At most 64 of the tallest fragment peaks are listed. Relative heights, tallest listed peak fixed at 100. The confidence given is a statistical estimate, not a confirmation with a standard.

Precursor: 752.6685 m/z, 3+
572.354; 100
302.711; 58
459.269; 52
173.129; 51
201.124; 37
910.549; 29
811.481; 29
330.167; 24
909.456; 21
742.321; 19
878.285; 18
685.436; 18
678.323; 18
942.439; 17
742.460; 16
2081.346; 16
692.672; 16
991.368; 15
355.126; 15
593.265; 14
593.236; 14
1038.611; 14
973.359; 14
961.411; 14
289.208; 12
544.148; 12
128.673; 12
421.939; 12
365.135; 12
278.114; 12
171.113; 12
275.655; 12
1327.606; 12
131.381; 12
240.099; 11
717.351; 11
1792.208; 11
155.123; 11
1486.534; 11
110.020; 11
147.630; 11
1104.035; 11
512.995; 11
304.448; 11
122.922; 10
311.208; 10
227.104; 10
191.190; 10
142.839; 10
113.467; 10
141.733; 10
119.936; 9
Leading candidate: ENEM(+15.99)DENLEQVS(+79.97)GIIGNLR
How sure: 0.99
Theoretical neutral mass: 2254.9777 Da | Precursor error: +2.6 ppm | Source protein: Synaptosomal-associated protein 25 (SNAP25, P60880) | Residues the ladder does not order: E1-E3, M4-N7, E9-V11, G16-R19
Peak labels: 355.13 = b_3-H2O | 459.27 = y_4 | 572.35 = y_5 | 685.44 = y_6 | 742.46 = y_7 | 811.48 = y_8-H3PO4 | 878.29 = b_7 | 909.46 = y_8 | 910.55 = y_9-H3PO4 | 942.44 = y_16++ | 973.36 = b_8-H2O | 991.37 = b_8 | 1038.61 = y_10-H3PO4

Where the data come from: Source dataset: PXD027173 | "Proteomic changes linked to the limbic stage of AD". The sample was taken from Homo sapiens. Digestion of the proteins employed trypsin. Instrument: Q Exactive HF (fragmentation by HCD).